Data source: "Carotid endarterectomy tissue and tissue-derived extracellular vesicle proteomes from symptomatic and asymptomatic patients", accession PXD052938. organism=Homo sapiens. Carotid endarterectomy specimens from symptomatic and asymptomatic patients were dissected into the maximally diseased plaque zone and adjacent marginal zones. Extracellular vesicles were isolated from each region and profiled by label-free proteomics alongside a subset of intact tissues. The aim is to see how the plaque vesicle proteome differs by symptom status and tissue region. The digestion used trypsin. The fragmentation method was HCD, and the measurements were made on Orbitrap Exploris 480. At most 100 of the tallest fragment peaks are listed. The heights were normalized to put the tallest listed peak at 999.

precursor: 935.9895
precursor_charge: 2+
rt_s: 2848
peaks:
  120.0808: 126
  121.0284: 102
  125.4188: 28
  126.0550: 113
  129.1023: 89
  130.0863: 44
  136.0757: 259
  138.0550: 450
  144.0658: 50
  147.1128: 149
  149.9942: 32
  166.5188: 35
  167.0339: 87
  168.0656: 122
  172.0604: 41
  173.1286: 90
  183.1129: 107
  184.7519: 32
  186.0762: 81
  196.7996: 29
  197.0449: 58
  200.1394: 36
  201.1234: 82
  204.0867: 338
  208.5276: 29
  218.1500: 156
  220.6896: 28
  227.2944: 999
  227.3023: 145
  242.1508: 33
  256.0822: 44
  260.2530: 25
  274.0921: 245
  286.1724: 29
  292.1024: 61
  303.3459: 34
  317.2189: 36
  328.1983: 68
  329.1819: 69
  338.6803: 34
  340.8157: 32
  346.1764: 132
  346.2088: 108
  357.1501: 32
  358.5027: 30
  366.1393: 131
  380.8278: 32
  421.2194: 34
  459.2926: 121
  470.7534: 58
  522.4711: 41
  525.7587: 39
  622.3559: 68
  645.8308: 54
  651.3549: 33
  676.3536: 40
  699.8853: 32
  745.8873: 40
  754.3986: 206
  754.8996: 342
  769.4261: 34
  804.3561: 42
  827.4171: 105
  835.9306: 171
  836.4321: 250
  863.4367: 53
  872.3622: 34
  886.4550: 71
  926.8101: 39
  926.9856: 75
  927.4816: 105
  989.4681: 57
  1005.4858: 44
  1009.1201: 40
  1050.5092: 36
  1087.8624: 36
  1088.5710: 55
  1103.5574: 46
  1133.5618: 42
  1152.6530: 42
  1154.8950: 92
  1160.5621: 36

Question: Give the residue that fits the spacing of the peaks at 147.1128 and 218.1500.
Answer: Gap of 71.0372 observed, consistent with residue mass 71.0371 for alanine (A).

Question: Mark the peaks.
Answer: 147.1128 (y1 +K), 218.1500 (y2 +A), 346.2088 (y3 +Q), 459.2926 (y4 +L), 622.3559 (y5 +Y), 769.4261 (y6 +F), 1152.6530 (y9 +NRI), 754.3986 (y12^2 +PEE), 835.9306 (y13^2 +Y), 886.4550 (y14^2 +T), 201.1234 (b2 +VT), 989.4681 (b8), 827.4171 (b13^2), 129.1023 (y1-H2O), 130.0863 (y1-NH3), 200.1394 (y2-H2O), 328.1983 (y3-H2O), 329.1819 (y3-NH3), 745.8873 (y12-NH3^2), 183.1129 (b2-H2O), 346.1764 (b3-H2O), 173.1286 (a2), 926.9856 (p-H2O^2), 927.4816 (p-NH3^2), 120.0808 (imm F), 136.0757 (imm Y), 754.8996 (y12^2 iso1), 836.4321 (y13^2 iso1)

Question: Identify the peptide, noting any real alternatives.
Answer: VTYPEENRIFYLQAK [very high]